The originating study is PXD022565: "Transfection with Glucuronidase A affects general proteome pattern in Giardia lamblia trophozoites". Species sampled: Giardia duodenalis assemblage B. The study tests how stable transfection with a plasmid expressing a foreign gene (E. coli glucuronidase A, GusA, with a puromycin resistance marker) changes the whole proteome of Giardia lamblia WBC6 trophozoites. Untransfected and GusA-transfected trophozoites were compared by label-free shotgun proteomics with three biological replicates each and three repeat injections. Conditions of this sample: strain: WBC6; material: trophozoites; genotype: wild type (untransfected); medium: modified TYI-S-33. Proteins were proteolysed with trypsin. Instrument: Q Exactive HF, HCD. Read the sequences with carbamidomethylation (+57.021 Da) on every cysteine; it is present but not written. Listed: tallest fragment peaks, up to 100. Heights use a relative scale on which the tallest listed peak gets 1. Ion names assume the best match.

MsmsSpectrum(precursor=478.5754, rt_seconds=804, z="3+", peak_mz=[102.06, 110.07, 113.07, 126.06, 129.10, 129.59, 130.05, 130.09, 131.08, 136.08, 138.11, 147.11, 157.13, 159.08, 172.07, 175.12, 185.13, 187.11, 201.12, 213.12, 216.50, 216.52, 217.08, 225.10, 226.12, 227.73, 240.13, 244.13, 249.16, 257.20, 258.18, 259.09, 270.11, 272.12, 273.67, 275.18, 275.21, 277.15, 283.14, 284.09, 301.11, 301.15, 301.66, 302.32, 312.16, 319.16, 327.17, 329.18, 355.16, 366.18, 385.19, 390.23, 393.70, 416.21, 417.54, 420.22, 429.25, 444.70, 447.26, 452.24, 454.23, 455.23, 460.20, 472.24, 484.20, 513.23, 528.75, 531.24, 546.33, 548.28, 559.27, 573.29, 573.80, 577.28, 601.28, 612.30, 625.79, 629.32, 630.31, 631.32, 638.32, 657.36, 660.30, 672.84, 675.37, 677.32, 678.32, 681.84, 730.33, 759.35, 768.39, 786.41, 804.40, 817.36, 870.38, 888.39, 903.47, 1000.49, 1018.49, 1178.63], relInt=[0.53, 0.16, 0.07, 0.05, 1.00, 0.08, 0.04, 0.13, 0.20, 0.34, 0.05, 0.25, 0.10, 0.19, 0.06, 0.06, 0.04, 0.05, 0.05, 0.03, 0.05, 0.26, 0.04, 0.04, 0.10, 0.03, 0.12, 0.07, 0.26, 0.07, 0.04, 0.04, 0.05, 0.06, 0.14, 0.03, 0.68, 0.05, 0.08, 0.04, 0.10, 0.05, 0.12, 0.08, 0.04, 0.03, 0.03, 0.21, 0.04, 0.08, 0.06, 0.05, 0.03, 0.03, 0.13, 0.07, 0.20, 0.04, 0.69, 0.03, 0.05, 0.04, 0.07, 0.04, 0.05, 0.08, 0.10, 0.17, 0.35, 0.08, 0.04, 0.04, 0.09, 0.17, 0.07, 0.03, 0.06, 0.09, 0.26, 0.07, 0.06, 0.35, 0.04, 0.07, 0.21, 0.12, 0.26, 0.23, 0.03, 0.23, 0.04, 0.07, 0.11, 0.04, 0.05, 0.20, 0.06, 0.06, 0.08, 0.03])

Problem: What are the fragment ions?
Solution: 147.11 y1, 275.21 y2, 138.11 y2 2+, 390.23 y3, 447.26 y4, 546.33 y5, 273.67 y5 2+, 675.37 y6, 804.40 y7, 903.47 y8, 452.24 y8 2+, 1018.49 y9, 573.80 y10 2+, 638.32 y11 2+, 681.84 y12 2+, 159.08 b2, 416.21 b4, 531.24 b5, 630.31 b6, 759.35 b7, 888.39 b8, 444.70 b8 2+, 129.10 y1-H2O, 130.09 y1-NH3, 257.20 y2-H2O, 258.18 y2-NH3, 129.59 y2-NH3 2+, 187.11 y3-NH3 2+, 429.25 y4-H2O, 657.36 y6-H2O, 329.18 y6-H2O 2+, 786.41 y7-H2O, 393.70 y7-H2O 2+, 1000.49 y9-H2O, 629.32 y11-H2O 2+, 672.84 y12-H2O 2+, 270.11 b3-H2O, 513.23 b5-H2O, 612.30 b6-H2O, 870.38 b8-H2O, 131.08 a2, 217.08 int. SE, 244.13 int. KD, 259.09 int. EE, 272.12 int. VGD, 301.15 int. GDK, 460.20 int. SEKD, 472.24 int. EKDV, 102.06 Imm-E

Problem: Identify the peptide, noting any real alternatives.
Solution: ASEKDVEEVGDKK [99%]

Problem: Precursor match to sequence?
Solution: That is an error of -0.1 ppm, since the calculated m/z is 478.5755.

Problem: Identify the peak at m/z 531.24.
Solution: The signal at m/z 531.24 is annotated b5: the first 5 residues (ASEKD), charge 1+.

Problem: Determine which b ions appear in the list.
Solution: b2, b4, b5, b6, b7 and b8.